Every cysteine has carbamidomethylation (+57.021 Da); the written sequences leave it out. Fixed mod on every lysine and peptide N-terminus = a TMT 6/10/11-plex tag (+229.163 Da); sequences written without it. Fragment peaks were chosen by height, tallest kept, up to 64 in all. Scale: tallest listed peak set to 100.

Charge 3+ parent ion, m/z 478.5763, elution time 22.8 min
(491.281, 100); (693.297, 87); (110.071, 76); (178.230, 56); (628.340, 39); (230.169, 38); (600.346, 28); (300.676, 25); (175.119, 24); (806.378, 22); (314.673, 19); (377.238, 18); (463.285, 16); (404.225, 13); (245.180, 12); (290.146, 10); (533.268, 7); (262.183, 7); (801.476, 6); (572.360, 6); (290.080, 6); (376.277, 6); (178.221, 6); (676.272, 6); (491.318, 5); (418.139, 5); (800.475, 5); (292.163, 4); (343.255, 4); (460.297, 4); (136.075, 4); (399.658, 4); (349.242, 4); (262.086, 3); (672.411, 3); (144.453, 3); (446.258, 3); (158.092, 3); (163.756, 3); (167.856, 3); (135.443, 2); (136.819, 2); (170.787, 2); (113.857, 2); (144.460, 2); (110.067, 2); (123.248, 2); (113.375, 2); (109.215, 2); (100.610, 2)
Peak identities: 175.119 (y1), 404.225 (y3), 533.268 (y4), 693.297 (y5), 806.378 (y6), 377.238 (b1), 491.281 (b2), 628.340 (b3), 314.673 (b3++), 158.092 (y1-NH3), 676.272 (y5-NH3), 349.242 (a1), 463.285 (a2), 600.346 (a3), 262.086 (internal CE-CO), 290.080 (internal CE), 418.139 (internal CEQ), 110.071 (imm. H), 230.169 (tag ion)
Peptide candidates: {"FNHICEQTR": "99%"}
Mods: only the fixed ones; Molecular formula: C58[13C]4H97N18[15N]O18S; Explained intensity: 72%; Bonds covered: 7 of 8; Precursor neutral mass: 1432.707 Da

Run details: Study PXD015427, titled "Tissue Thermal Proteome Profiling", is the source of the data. The material is from Rattus norvegicus. For digestion, trypsin was used. Fragmentation by HCD; spectra measured on Q Exactive.